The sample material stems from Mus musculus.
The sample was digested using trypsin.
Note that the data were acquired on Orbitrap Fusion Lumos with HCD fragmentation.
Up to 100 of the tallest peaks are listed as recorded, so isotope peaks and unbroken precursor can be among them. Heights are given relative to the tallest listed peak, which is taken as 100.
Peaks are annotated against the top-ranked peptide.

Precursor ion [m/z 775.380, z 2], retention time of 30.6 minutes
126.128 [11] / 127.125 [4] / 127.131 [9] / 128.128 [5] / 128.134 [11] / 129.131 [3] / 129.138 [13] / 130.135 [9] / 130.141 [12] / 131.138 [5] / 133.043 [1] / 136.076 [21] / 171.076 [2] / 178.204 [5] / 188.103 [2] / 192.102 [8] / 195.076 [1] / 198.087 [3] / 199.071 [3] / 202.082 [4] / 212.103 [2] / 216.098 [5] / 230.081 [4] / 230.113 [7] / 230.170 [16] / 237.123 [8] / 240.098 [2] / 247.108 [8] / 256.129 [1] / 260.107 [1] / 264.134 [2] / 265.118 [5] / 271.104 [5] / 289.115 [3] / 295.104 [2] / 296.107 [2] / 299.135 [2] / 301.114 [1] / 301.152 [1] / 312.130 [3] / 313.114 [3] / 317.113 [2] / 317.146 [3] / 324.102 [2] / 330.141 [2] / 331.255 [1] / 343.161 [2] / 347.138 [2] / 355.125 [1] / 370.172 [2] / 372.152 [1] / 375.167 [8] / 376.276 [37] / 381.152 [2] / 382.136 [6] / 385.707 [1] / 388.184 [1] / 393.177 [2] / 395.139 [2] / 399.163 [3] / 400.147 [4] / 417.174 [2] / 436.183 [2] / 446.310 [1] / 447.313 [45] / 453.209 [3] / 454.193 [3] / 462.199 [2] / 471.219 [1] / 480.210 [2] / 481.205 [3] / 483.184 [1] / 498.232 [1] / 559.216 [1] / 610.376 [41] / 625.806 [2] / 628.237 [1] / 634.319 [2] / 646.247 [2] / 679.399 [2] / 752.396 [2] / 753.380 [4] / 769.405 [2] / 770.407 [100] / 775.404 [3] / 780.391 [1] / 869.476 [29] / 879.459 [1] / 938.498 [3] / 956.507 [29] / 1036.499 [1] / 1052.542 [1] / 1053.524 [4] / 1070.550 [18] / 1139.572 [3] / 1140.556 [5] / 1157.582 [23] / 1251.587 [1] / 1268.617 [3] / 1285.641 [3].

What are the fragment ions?
* 376.276 = y_1+
* 447.313 = y_2+
* 610.376 = y_3+
* 770.407 = y_4+
* 869.476 = y_5+
* 956.507 = y_6+
* 1070.550 = y_7+
* 1157.582 = y_8+
* 1285.641 = y_9+
* 265.118 = b_2+
* 393.177 = b_3+
* 480.210 = b_4+
* 752.396 = y_4-H2O+
* 753.380 = y_4-NH3+
* 938.498 = y_6-H2O+
* 1052.542 = y_7-H2O+
* 1053.524 = y_7-NH3+
* 1139.572 = y_8-H2O+
* 1140.556 = y_8-NH3+
* 1268.617 = y_9-NH3+
* 634.319 = y_9-H2O++
* 247.108 = b_2-H2O+
* 375.167 = b_3-H2O+
* 462.199 = b_4-H2O+
* 237.123 = a_2+
* 188.103 = int. QS-CO
* 198.087 = int. QS-H2O
* 202.082 = int. SN
* 212.103 = int. TQ-H2O
* 216.098 = int. QS
* 230.113 = int. TQ
* 260.107 = int. VC(cam)
* 271.104 = int. SNS-H2O
* 289.115 = int. SNS
* 296.107 = int. C(cam)Y-CO
* 299.135 = int. TQS-H2O
* 301.152 = int. NSV
* 312.130 = int. QSN-H2O
* 317.146 = int. TQS
* 324.102 = int. C(cam)Y
* 330.141 = int. QSN
* 347.138 = int. SVC(cam)
* 388.184 = int. SNSV
* 395.139 = int. C(cam)YA
* 417.174 = int. QSNS
* 133.043 = immonium C(cam)
* 136.076 = immonium Y
* 230.170 = tag ion
* 126.128 = reporter ion
* 127.125 = reporter ion
* 127.131 = reporter ion
* 128.128 = reporter ion
* 128.134 = reporter ion
* 129.131 = reporter ion
* 129.138 = reporter ion
* 130.135 = reporter ion
* 130.141 = reporter ion
* 131.138 = reporter ion

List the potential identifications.
YTQSNSVC(cam)YAK(tmt)
Conf.: 99%

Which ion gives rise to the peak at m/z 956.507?
The ion observed at m/z 956.507 is y_6+. It represents the last 6 residues (SVCYAK), charge 1+.

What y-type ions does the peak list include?
y1, y2, y3, y4, y5, y6, y7, y8 and y9.